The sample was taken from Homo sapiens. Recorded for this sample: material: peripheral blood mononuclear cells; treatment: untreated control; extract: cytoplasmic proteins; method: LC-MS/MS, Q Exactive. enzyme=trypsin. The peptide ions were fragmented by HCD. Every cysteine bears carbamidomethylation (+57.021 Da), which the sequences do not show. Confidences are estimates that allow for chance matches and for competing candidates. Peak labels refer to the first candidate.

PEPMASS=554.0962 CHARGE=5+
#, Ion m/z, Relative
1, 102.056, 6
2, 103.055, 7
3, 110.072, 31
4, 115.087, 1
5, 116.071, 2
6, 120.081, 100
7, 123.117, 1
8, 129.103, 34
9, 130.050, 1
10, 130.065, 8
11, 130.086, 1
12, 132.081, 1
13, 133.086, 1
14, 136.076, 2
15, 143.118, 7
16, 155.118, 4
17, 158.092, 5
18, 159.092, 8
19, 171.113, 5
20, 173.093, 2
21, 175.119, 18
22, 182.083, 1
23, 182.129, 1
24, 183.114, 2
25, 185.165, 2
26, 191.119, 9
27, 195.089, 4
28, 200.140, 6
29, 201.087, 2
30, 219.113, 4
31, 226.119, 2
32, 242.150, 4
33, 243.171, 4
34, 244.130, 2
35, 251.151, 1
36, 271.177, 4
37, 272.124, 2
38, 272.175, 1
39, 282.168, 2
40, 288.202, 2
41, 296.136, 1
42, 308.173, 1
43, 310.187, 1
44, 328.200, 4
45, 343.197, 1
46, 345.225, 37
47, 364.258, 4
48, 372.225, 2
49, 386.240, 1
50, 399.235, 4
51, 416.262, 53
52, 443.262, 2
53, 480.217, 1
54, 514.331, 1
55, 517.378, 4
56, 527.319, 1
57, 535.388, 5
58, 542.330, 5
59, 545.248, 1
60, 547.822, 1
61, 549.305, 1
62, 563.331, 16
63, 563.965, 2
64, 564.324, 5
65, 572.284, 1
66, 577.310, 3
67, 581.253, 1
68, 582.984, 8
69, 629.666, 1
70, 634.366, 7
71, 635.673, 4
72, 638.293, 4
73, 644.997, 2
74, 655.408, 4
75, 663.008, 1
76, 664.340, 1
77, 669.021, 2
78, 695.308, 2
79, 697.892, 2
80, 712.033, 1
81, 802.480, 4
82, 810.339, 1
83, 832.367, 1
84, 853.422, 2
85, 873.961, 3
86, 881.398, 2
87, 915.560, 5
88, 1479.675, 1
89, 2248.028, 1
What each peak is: 175.119: y1 +R; 288.202: y2 +I; 345.225: y3 +G; 416.262: y4 +A; 563.331: y5 +F; 282.168: y5^2; 634.366: y6 +A; 572.284: y17^3; 200.140: b2 +KA; 372.225: b4 +TA; 443.262: b5 +A; 542.330: b6 +V; 655.408: b7 +I; 802.480: b8 +F; 915.560: b9 +L; 697.892: b14^2; 563.965: b17^3 +TGH; 873.961: b18^2 +G; 582.984: b18^3; 644.997: b19^3 +W; 158.092: y1-NH3; 271.177: y2-NH3; 328.200: y3-NH3; 399.235: y4-NH3; 182.129: b2-H2O; 183.114: b2-NH3; 514.331: a6; 143.118: internal AV-CO; 171.113: internal AV; 173.093: internal AT; 191.119: internal AF-CO; 195.089: internal HG; 201.087: internal AE; 219.113: internal AF; 226.119: internal ATA-H2O; 242.150: internal AAV; 244.130: internal ATA; 251.151: internal LH; 272.124: internal AEA; 296.136: internal TGH; 308.173: internal LHG; 343.197: internal TAAV; 102.056: E immonium; 110.072: H immonium; 120.081: F immonium; 159.092: W immonium
Potential peptides:
#1 KATAAVIFLHGLGDTGHGWAEAFAGIR (0.99)
Bonds covered: 18 of 26
Protein: Acyl-protein thioesterase 1 (LYPLA1, O75608)
Location: 19-45
Order not shown by the fragments: K1-A2, T3-A4, G11-D14, T15-H17, A20-E21